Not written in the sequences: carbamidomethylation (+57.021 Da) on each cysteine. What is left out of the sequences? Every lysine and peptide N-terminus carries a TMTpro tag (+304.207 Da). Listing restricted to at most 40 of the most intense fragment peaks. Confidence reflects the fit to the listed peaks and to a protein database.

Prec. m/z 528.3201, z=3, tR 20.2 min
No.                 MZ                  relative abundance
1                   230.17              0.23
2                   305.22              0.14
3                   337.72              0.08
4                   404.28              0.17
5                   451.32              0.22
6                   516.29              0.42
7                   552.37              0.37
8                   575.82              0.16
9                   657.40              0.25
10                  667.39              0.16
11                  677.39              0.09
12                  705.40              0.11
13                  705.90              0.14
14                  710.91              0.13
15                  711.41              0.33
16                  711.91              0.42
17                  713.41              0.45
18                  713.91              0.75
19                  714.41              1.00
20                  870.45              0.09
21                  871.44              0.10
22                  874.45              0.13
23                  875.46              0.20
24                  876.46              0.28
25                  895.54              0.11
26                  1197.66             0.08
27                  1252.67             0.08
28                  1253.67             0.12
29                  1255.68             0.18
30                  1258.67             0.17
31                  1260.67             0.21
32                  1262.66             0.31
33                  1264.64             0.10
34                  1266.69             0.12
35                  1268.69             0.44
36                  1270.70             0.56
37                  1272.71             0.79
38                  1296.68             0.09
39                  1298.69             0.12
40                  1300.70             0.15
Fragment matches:
451.32 → y1
552.37 → y2
667.39 → y3
404.28 → b1
337.72 → b4^2+
516.29 → b7^2+
657.40 → b4-NH3
305.22 → intact tag
ID: VGGRLEDTK
Confidence: 99%
Mods: only the fixed ones
Precursor error: +3.1 ppm
Explained intensity: 18%
Bond coverage: 5 of 8
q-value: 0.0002
Protein: T-complex protein 1 subunit epsilon (CCT5, P48643)
Protein positions: 215-223

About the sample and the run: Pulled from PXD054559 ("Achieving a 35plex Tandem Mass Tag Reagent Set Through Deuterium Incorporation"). Organism: Homo sapiens. Conditions of this sample: material: cells. Protein digestion was performed with trypsin. The experiment used HCD for fragmentation.